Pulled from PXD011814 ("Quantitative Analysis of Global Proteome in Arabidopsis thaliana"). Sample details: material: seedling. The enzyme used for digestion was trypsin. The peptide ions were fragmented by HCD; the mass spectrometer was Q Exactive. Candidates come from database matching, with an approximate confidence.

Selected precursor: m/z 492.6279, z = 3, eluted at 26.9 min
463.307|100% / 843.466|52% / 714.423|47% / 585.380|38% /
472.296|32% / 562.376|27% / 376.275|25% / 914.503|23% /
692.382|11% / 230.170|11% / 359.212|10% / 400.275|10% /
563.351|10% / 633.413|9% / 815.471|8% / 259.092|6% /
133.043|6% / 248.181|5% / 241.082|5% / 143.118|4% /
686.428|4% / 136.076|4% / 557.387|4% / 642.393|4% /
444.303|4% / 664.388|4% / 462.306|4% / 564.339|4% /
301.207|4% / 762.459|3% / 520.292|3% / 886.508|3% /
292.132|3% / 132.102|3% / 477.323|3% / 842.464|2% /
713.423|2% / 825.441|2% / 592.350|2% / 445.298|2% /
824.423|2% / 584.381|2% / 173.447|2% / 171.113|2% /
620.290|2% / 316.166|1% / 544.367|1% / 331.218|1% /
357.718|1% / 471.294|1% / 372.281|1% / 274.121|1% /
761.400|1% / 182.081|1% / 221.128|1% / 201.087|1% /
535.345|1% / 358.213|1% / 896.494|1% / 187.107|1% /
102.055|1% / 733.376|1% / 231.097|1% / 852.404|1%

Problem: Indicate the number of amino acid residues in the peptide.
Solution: It has 9 residues.

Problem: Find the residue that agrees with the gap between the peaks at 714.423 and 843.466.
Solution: gap=129.043; residue=glutamate (E); residue mass=129.043

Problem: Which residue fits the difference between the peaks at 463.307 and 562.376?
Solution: With a residue mass of 99.068, valine (V) matches the gap of 99.069.

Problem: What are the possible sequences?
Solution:
- (tmt)-ELIEEAVSK(tmt) - 99%

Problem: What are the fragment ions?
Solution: 102.055 is imm(E), 143.118 is int. AV-CO, 171.113 is int. AV, 187.107 is int. VS, 201.087 is int. EA, 230.170 is intact tag, 231.097 is int. EE-CO, 241.082 is int. EE-H2O, 259.092 is int. EE, 331.218 is a1, 359.212 is b1, 376.275 is y1, 444.303 is a2, 445.298 is y2-H2O, 463.307 is y2, 472.296 is b2, 544.367 is y3-H2O, 557.387 is a3, 562.376 is y3, 585.380 is b3, 633.413 is y4, 686.428 is a4, 714.423 is b4, 762.459 is y5, 815.471 is a5, 843.466 is b5, 886.508 is a6, 896.494 is b6-H2O, 914.503 is b6

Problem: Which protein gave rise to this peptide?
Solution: Probable protein phosphatase 2C 20 (PPC3-1.2, Q9SIU8), residues 257 to 265 (shared; other genes: 3).